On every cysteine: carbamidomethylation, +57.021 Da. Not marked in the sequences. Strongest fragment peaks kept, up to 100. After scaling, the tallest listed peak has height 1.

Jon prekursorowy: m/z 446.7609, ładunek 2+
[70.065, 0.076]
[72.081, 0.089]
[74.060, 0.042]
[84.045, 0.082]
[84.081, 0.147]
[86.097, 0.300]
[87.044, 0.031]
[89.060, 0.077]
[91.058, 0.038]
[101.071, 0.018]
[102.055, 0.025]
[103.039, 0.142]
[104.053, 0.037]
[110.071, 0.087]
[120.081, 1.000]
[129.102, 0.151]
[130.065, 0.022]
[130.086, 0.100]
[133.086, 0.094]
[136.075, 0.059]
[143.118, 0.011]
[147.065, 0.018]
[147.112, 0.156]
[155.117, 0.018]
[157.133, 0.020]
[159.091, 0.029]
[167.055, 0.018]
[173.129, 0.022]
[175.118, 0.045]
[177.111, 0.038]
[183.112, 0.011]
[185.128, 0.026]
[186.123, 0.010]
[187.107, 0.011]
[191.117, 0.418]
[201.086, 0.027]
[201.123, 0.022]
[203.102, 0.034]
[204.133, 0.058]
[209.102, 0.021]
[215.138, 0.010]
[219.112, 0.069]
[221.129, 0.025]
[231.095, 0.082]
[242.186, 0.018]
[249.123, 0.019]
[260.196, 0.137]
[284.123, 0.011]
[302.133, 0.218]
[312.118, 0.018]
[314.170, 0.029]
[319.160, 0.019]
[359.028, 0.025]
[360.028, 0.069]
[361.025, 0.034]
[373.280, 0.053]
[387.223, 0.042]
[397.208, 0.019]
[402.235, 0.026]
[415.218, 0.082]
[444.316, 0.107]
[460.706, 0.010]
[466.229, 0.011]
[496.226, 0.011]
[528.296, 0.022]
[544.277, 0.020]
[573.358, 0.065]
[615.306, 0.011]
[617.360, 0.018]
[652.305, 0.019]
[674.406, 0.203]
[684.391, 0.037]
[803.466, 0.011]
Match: AFTEALLK, 0.99
Modifications: none; Theoretical neutral mass: 891.5066 Da; Mass error: +0.8 ppm; Share of listed intensity explained: 71%; Neutral mass: 891.507 Da; Stretches of unproven order: A1-F2
Assigned peaks: 74.060 -> T immonium, 84.045 -> E-H2O immonium, 84.081 -> K-NH3 immonium, 86.097 -> L/I immonium, 102.055 -> E immonium, 120.081 -> F immonium, 129.102 -> y1-H2O, 130.086 -> y1-NH3, 147.112 -> y1, 157.133 -> AL-CO internal, 185.128 -> AL internal, 191.117 -> a2, 201.086 -> EA internal, 203.102 -> TE-CO internal, 219.112 -> b2, 221.129 -> FT-CO internal, 231.095 -> TE internal, 242.186 -> y2-H2O, 249.123 -> FT internal, 260.196 -> y2, 284.123 -> TEA-H2O internal, 302.133 -> TEA internal, 314.170 -> EAL internal, 373.280 -> y3, 402.235 -> y7-H2O++, 415.218 -> TEAL internal, 444.316 -> y4, 573.358 -> y5, 615.306 -> b6-H2O, 674.406 -> y6, 803.466 -> y7-H2O

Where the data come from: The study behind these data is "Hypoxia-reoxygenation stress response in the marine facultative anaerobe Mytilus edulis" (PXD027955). The biological source of the sample is Mytilus edulis. Digestive gland mitochondria; Pro-Q Diamond phosphoprotein enrichment; short SDS-PAGE, in-gel reduction, alkylation, trypsin digestion, StageTip cleanup; nano-LC reversed phase ESI-MS/MS on Q Exactive Plus, label-free. Experimental condition: material: digestive gland mitochondria; extract: phosphoprotein enrichment; treatment: hypoxia-reoxygenation (10 min anoxia, 15 min reoxygenation). Cleaved with trypsin.